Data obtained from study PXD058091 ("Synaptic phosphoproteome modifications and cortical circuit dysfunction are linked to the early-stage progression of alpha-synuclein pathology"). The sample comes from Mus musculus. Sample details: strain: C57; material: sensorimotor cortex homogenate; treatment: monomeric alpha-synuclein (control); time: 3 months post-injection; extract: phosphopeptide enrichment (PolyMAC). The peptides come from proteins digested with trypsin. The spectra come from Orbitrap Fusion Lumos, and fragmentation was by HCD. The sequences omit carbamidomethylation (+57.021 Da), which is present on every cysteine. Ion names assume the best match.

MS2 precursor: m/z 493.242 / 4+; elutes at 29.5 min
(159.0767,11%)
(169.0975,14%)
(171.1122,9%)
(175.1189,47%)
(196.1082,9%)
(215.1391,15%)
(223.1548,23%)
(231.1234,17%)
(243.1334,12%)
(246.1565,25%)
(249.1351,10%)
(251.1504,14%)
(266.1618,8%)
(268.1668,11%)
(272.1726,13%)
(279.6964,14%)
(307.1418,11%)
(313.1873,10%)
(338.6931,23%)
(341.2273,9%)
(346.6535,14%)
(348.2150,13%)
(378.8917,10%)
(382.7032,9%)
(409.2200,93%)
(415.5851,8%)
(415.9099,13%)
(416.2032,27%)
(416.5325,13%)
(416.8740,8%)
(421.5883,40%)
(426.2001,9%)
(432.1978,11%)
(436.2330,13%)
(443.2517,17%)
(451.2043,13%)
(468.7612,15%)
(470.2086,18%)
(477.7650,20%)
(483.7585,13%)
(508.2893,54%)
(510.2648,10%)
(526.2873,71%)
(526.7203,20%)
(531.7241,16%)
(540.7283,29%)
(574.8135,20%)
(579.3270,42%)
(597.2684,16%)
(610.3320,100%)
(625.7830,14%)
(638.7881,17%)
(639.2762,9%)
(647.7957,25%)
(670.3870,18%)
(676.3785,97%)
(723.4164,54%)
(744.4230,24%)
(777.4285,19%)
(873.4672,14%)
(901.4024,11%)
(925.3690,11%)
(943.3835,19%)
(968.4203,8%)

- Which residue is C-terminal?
  Arginine, R.

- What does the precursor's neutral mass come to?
  1968.939 Da. Working: subtract the proton mass 1.00728 from the m/z, then multiply by 4.

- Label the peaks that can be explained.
  y1 175.1189, y2 246.1565, y3 409.2200, y4 508.2893, y5 579.3270, y6 676.3785, y6++ 338.6931, y7 777.4285, b2 266.1618, b8 943.3835, b9++ 540.7283, b10++ 597.2684, b11++ 647.7957, b11+++ 432.1978, b2-NH3 249.1351, b9-H2O++ 531.7241, b11-H2O++ 638.7881, b11-NH3++ 639.2762, int(AS) 159.0767, int(PA) 169.0975, int(AV) 171.1122, int(LT) 215.1391, int(HL-CO) 223.1548, int(HL) 251.1504, int(PAV) 268.1668

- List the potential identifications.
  {"KHNNCMASHLTPAVYAR": "99%"}

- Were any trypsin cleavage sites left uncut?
  Missed after K1; count 1.

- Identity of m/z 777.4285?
  The peak at m/z 777.4285 is the ion y7, which here means the last 7 residues (TPAVYAR), charge 1+.

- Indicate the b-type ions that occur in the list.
  b2, b8, b9, b10 and b11.

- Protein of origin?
  Creatine kinase U-type, mitochondrial (Ckmt1, P30275), residues 59 to 75.